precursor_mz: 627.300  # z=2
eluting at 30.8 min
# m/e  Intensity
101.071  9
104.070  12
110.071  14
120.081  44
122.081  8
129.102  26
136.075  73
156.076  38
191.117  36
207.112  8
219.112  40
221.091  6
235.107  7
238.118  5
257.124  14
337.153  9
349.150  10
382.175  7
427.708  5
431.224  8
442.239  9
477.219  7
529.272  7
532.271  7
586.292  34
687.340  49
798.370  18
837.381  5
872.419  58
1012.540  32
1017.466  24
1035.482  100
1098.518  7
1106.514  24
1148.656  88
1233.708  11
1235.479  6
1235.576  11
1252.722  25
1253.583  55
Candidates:
* FAYGQTGSGKTH (confidence 99%)
PTMs: none
Matched intensity: 73%
Bond coverage: 9 of 11
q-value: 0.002
Precursor neutral mass: 1252.585 Da
Stretches of unproven order: G4-Q5, G9-K10
Assignments:
101.071	imm. Q
110.071	imm. H
120.081	imm. F
136.075	imm. Y
156.076	y1+
191.117	a2+
207.112	int(AY-CO)
219.112	b2+
221.091	int(YG)
235.107	int(AY)
257.124	y2+
349.150	int(YGQ)
382.175	b3+
427.708	y9-H2O++
442.239	y4+
529.272	y5+
586.292	y6+
687.340	y7+
798.370	y8-NH3+
872.419	y9+
1017.466	y10-H2O+
1035.482	y10+
1098.518	b11+
1106.514	y11+
1253.583	precursor+

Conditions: Species in the dataset: Homo sapiens and Human immunodeficiency virus 1. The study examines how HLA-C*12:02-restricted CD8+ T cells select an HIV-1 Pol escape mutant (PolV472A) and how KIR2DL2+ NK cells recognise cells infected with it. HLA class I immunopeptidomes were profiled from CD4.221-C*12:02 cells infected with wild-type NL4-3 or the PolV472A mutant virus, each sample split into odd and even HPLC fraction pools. Sample conditions: strain: CD4.221-C*12:02; material: B lymphoblastoid cells; treatment: HIV-1 NL4-3 infection; genotype: virus wild type; time: 3 days post infection; extract: HLA class I peptides (W6/32 immunoprecipitation); fraction: even fraction pool. Proteolytic digestion was not part of the sample preparation. The data come from Q Exactive HF.